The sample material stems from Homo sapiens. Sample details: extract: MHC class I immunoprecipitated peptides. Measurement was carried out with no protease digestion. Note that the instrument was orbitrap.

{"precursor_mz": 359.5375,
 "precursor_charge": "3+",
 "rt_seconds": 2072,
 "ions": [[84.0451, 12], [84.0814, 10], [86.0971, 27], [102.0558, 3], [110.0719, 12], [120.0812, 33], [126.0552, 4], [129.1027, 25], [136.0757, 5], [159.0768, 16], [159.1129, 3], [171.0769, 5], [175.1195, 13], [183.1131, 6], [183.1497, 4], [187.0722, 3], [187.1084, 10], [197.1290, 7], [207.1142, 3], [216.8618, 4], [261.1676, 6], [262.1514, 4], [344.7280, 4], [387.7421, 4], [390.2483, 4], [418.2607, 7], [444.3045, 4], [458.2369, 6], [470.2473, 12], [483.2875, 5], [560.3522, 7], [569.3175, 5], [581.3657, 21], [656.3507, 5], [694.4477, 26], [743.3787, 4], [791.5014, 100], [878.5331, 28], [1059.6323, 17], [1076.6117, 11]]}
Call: (pyro)-QSSPIHRLR
Assignment confidence: 99%
Modified residues: cyclisation to pyroglutamate on the N-terminus
Elemental formula: C46H77N17O13
Calculated monoisotopic mass: 1075.5887 Da
Error: +1.8 ppm
Backbone bonds with an ion: 7 of 8
Protein's organism: Homo sapiens
Assigned peaks: 84.0451 (a1) | 86.0971 (immonium L/I) | 110.0719 (immonium H) | 171.0769 (a2) | 175.1195 (y1) | 387.7421 (y6-NH3 2+) | 444.3045 (y3) | 483.2875 (y8 2+) | 581.3657 (y4) | 694.4477 (y5) | 791.5014 (y6) | 878.5331 (y7)
Apparently also in the isolation window: DAFSSVGTHR (3+), giving 187.0722 (b2) | 470.2473 (y4) | 569.3175 (y5) | 656.3507 (y6) | 743.3787 (y7)